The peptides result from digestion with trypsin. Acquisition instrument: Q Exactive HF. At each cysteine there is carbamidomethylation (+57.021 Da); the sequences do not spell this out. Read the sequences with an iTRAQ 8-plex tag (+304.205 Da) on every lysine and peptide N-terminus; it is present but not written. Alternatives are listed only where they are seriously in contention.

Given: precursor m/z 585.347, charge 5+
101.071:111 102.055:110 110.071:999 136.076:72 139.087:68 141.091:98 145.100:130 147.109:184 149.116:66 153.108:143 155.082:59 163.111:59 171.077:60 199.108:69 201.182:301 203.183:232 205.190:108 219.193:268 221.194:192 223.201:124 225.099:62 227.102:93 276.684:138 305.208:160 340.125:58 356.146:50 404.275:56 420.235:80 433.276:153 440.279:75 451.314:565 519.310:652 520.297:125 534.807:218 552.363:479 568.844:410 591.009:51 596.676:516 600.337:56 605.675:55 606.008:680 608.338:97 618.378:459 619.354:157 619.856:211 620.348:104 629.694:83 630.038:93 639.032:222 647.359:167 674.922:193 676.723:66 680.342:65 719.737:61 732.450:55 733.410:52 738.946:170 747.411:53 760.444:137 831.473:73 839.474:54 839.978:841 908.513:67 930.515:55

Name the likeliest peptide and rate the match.
#1 QKGDVVLQSDHVIETLTK (99%)

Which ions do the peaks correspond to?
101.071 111 immonium Q
102.055 110 immonium E
110.071 999 immonium H
136.076 72 ?
139.087 68 ?
141.091 98 ?
145.100 130 ?
147.109 184 ?
149.116 66 ?
153.108 143 ?
155.082 59 ?
163.111 59 ?
171.077 60 ?
199.108 69 ?
201.182 301 ?
203.183 232 ?
205.190 108 ?
219.193 268 ?
221.194 192 ?
223.201 124 ?
225.099 62 ?
227.102 93 ?
276.684 138 y2²⁺
305.208 160 cleaved tag
340.125 58 int. SDH
356.146 50 ?
404.275 56 ?
420.235 80 ?
433.276 153 ?
440.279 75 ?
451.314 565 y1
519.310 652 b4²⁺
520.297 125 ?
534.807 218 ?
552.363 479 y2
568.844 410 b5²⁺
591.009 51 ?
596.676 516 ?
600.337 56 ?
605.675 55 ?
606.008 680 b11³⁺
608.338 97 ?
618.378 459 b6²⁺
619.354 157 ?
619.856 211 ?
620.348 104 ?
629.694 83 ?
630.038 93 ?
639.032 222 b12³⁺
647.359 167 ?
674.922 193 b7²⁺
676.723 66 b13³⁺
680.342 65 ?
719.737 61 b14³⁺
732.450 55 ?
733.410 52 ?
738.946 170 b8²⁺
747.411 53 ?
760.444 137 ?
831.473 73 b10-NH3²⁺
839.474 54 ?
839.978 841 b10²⁺
908.513 67 b11²⁺
930.515 55 ?